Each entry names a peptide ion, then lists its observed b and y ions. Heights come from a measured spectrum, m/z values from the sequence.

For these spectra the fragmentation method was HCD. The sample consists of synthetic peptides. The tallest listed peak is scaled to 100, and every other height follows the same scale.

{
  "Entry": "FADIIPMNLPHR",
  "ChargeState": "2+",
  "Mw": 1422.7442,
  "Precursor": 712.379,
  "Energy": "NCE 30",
  "moz": [175.119, 219.113, 334.140, 409.231, 432.729, 447.224, 489.271, 522.315, 560.308, 636.358, 767.398, 864.451, 977.535, 1090.619, 1205.646],
  "h": [4, 4, 34, 5, 7, 23, 4, 1, 3, 2, 2, 100, 15, 2, 4],
  "assignment": ["y1", "b2", "b3", "y3", "y7 2+", "b4", "y8 2+", "y4", "b5", "y5", "y6", "y7", "y8", "y9", "y10"]
}

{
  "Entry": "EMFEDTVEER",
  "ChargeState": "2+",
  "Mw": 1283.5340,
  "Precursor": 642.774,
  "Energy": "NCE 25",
  "moz": [175.119, 261.090, 304.162, 408.159, 433.204, 439.199, 512.733, 532.273, 537.201, 578.253, 652.228, 748.347, 877.390, 1024.458, 1155.499],
  "h": [9, 43, 19, 8, 47, 2, 35, 29, 3, 3, 1, 100, 76, 86, 3],
  "assignment": ["y1", "b2", "y2", "b3", "y3", "y7 2+", "y8 2+", "y4", "b4", "y9 2+", "b5", "y6", "y7", "y8", "y9"]
}

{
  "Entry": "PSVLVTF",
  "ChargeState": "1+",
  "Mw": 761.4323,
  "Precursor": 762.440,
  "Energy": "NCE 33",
  "moz": [166.086, 185.092, 267.134, 284.160, 366.202, 397.245, 496.313, 597.361],
  "h": [4, 27, 14, 100, 1, 99, 22, 5],
  "assignment": ["y1", "b2", "y2", "b3", "y3", "b4", "b5", "b6"]
}

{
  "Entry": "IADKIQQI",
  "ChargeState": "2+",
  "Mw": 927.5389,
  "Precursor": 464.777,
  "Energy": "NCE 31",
  "moz": [132.102, 185.128, 260.160, 300.155, 335.200, 388.219, 399.229, 428.250, 501.303, 541.334, 629.398, 669.393, 744.425, 797.452, 815.462],
  "h": [39, 54, 19, 10, 3, 20, 5, 52, 6, 19, 13, 27, 68, 25, 100],
  "assignment": ["y1", "b2", "y2", "b3", "b6 2+", "y3", "b7 2+", "b4", "y4", "b5", "y5", "b6", "y6", "b7", "y7"]
}

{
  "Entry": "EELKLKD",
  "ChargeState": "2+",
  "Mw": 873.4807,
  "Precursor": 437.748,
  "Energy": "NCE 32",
  "moz": [134.045, 252.163, 259.092, 262.140, 308.705, 371.229, 372.177, 373.226, 375.224, 500.271, 503.319, 613.356, 616.403, 741.451, 745.445],
  "h": [64, 4, 50, 100, 27, 55, 6, 4, 82, 3, 90, 14, 73, 6, 12],
  "assignment": ["y1", "y4 2+", "b2", "y2", "y5 2+", "b6 2+", "b3", "y6 2+", "y3", "b4", "y4", "b5", "y5", "b6", "y6"]
}

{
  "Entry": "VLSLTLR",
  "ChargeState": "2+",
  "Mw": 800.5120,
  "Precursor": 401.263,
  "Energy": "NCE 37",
  "moz": [175.119, 213.160, 288.203, 300.192, 389.251, 502.335, 589.367, 702.451],
  "h": [32, 11, 5, 1, 12, 11, 100, 22],
  "assignment": ["y1", "b2", "y2", "b3", "y3", "y4", "y5", "y6"]
}

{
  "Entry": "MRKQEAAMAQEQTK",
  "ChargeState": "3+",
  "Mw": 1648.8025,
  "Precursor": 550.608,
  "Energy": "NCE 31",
  "moz": [147.113, 248.160, 272.655, 288.149, 337.176, 352.682, 372.695, 376.219, 408.213, 416.244, 418.203, 473.733, 505.262, 509.252, 544.302, 573.281, 633.320, 637.803, 673.345, 704.357, 744.382, 815.419, 835.398, 906.435, 946.460, 977.472],
  "h": [8, 16, 8, 10, 10, 5, 44, 11, 37, 10, 13, 20, 25, 10, 13, 9, 40, 8, 14, 100, 21, 29, 64, 49, 6, 11],
  "assignment": ["y1", "y2", "b4 2+", "b2", "b5 2+", "y6 2+", "b6 2+", "y3", "b7 2+", "b3", "y7 2+", "b8 2+", "y4", "b9 2+", "b4", "b10 2+", "y5", "b11 2+", "b5", "y6", "b6", "b7", "y7", "y8", "b8", "y9"]
}

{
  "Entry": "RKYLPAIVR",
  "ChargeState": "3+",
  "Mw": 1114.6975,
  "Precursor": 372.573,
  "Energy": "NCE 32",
  "moz": [175.119, 224.637, 274.187, 278.184, 281.179, 285.203, 365.224, 387.271, 448.267, 458.309, 555.361, 561.351, 668.445, 729.441],
  "h": [29, 4, 15, 29, 5, 11, 2, 39, 25, 89, 100, 19, 2, 3],
  "assignment": ["y1", "b3 2+", "y2", "y5 2+", "b4 2+", "b2", "b6 2+", "y3", "b3", "y4", "y5", "b4", "y6", "b6"]
}

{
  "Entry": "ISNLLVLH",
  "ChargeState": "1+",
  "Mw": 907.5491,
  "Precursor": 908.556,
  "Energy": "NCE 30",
  "moz": [156.077, 269.161, 315.166, 368.229, 428.250, 481.313, 541.334, 640.403, 753.487],
  "h": [59, 71, 66, 41, 100, 13, 46, 44, 6],
  "assignment": ["y1", "y2", "b3", "y3", "b4", "y4", "b5", "b6", "b7"]
}

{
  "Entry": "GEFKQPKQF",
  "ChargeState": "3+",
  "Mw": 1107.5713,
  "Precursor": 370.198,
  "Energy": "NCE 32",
  "moz": [166.086, 187.071, 260.150, 294.145, 334.140, 388.227, 422.240, 461.761, 462.235, 519.293, 590.293, 647.351, 775.446],
  "h": [96, 100, 8, 30, 8, 22, 44, 6, 8, 65, 34, 7, 9],
  "assignment": ["y1", "b2", "y4 2+", "y2", "b3", "y6 2+", "y3", "y7 2+", "b4", "y4", "b5", "y5", "y6"]
}

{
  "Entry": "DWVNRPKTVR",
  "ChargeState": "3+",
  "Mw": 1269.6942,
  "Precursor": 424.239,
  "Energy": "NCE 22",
  "moz": [300.695, 302.114, 378.746, 401.182, 435.767, 485.301, 578.341, 600.383],
  "h": [1, 16, 2, 1, 31, 100, 1, 1],
  "assignment": ["y5 2+", "b2", "y6 2+", "b3", "y7 2+", "y8 2+", "y9 2+", "y5"]
}

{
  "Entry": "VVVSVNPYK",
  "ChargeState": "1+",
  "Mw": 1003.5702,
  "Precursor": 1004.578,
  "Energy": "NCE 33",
  "moz": [147.113, 199.144, 298.213, 310.176, 385.245, 407.229, 484.313, 521.272, 598.356, 620.340, 695.409, 707.372, 806.441, 905.509],
  "h": [10, 40, 19, 19, 28, 100, 7, 58, 11, 12, 3, 21, 15, 2],
  "assignment": ["y1", "b2", "b3", "y2", "b4", "y3", "b5", "y4", "b6", "y5", "b7", "y6", "y7", "y8"]
}

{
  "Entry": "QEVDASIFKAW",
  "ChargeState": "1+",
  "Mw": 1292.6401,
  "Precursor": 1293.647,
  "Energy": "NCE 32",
  "moz": [258.108, 276.134, 357.177, 404.229, 472.204, 543.241, 551.298, 630.273, 664.382, 743.357, 822.451, 1089.557],
  "h": [94, 36, 46, 85, 49, 67, 100, 67, 30, 51, 29, 78],
  "assignment": ["b2", "y2", "b3", "y3", "b4", "b5", "y4", "b6", "y5", "b7", "y7", "b10"]
}

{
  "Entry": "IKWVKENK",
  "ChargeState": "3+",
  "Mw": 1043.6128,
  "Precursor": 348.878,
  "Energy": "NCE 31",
  "moz": [147.113, 242.186, 261.156, 390.198, 402.224, 428.266, 466.272, 518.293, 617.362, 803.441],
  "h": [39, 10, 73, 55, 50, 12, 100, 85, 99, 85],
  "assignment": ["y1", "b2", "y2", "y3", "y6 2+", "b3", "y7 2+", "y4", "y5", "y6"]
}